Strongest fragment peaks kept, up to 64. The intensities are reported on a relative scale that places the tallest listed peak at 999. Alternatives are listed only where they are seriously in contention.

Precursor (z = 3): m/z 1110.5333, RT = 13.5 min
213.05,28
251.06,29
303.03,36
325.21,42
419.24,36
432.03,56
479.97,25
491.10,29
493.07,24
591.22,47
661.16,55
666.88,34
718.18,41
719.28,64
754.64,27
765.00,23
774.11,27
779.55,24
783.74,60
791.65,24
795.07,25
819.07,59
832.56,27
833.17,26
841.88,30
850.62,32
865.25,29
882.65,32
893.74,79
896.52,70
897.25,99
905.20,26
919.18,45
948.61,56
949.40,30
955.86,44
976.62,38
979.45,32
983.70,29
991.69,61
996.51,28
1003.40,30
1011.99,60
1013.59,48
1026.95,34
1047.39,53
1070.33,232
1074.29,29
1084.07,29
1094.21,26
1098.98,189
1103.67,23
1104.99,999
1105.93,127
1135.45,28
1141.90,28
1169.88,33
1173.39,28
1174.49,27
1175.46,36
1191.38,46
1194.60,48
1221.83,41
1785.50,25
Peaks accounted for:
- 1070.33: y20++
- 1098.98: b19++
- 897.25: b15-NH3++
- 719.28: b6-NH3+
- 432.03: y3+
- 661.16: y6+
- 1047.39: y10+
- 591.22: b5-NH3+
- 718.18: b6-H2O+
- 303.03: y2+
- 1141.90: b20++
- 213.05: b2-NH3+
- 1173.39: b10-H2O+
- 479.97: b4+
Possible identities:
1. QTLHQQQQQAPQQHQVLSSSVESAGGDEQR [99%]
Mods: none; Calculated mass: 3328.5781 Da; Explained intensity: 26%; Bonds covered: 7 of 29; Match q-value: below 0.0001; Protein: La-related protein Larp4B (Larp4B, Q9I7T7); Organism: Drosophila melanogaster; Order not fixed by the main ion series: Q1-H4, Q5-A10, P11-S19, V21-A24, G25-D27, Q29-R30

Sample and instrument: The study's record names Drosophila melanogaster and Homo sapiens. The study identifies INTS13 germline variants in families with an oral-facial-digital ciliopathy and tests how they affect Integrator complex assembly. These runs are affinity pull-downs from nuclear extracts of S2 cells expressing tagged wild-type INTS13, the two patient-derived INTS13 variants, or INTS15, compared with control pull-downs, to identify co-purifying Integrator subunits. Peptides were produced with trypsin as the protease. The mass spectrometer used for acquisition was Orbitrap Fusion. Low-resolution MS/MS; allow 0.5 m/z on fragment masses.